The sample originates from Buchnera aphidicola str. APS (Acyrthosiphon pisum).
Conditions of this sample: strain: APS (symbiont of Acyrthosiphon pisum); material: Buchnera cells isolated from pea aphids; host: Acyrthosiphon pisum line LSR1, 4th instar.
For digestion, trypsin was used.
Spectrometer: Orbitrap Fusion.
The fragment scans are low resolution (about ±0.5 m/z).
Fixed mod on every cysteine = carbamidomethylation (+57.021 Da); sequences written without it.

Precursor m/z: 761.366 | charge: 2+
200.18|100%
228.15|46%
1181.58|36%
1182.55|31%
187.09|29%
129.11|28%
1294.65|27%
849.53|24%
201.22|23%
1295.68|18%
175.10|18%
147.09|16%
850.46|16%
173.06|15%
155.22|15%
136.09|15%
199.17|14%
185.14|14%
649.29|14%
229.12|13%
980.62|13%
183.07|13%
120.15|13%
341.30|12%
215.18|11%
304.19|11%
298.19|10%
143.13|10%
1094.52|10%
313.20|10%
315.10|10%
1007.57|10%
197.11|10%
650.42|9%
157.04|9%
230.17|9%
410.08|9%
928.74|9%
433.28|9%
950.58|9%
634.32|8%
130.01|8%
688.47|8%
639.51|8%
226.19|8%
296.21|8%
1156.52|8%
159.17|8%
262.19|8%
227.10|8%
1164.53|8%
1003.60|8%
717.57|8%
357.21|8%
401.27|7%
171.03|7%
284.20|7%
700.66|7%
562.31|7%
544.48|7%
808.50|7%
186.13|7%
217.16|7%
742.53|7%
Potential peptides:
1) NIISNMSISEEER | 99%
Formula: C61H104N18O25S | Calculated monoisotopic mass: 1520.7141 Da | Intensity explained: 46% | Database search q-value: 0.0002 | Observed mass: 1520.717 Da
Fragment annotation: 200.18: a2; 228.15: b2; 1181.58: y10; 1182.55: y10 isotope; 1294.65: y11; 849.53: y7; 1295.68: y11 isotope; 175.10: y1; 850.46: y7 isotope; 649.29: y5; 980.62: y8; 341.30: b3; 304.19: y2; 1094.52: y9; 313.20: a3; 433.28: y3; 1164.53: y10-NH3; 562.31: y4; 742.53: b7-H2O